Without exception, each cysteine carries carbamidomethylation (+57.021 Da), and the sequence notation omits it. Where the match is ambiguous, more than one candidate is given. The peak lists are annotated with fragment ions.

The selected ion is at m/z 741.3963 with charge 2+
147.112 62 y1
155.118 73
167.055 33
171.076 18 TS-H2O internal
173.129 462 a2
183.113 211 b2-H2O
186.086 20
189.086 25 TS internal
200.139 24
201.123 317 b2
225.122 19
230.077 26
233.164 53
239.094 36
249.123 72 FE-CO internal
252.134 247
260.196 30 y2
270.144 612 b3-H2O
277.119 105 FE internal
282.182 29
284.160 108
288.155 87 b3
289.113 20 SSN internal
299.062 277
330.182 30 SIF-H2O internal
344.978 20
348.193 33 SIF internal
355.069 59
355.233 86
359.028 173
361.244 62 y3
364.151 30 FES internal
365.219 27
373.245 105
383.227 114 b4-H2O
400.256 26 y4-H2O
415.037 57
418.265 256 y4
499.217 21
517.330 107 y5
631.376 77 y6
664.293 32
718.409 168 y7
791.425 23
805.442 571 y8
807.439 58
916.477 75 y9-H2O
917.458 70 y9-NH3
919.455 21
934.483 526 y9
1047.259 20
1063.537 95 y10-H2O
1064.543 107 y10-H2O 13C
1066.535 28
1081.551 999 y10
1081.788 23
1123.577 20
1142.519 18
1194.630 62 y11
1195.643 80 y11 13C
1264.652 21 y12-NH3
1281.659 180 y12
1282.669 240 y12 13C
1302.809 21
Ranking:
* VTSIFESSNVGTLK	confident
Modified residues: none; Monoisotopic mass: 1480.7773 Da; Matched intensity: 77%; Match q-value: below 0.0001; Protein's organism: Bdellovibrio bacteriovorus

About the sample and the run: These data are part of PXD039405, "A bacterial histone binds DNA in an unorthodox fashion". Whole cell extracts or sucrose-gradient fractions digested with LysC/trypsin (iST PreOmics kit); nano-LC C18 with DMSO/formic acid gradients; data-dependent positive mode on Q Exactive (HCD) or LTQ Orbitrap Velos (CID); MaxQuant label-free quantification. Recorded for this sample: organism: Bdellovibrio bacteriovorus; material: cells; extract: whole cell extract; method: Q Exactive, HCD, 120 min gradient. The proteins had been digested by trypsin. Tandem mass spectra were obtained by HCD.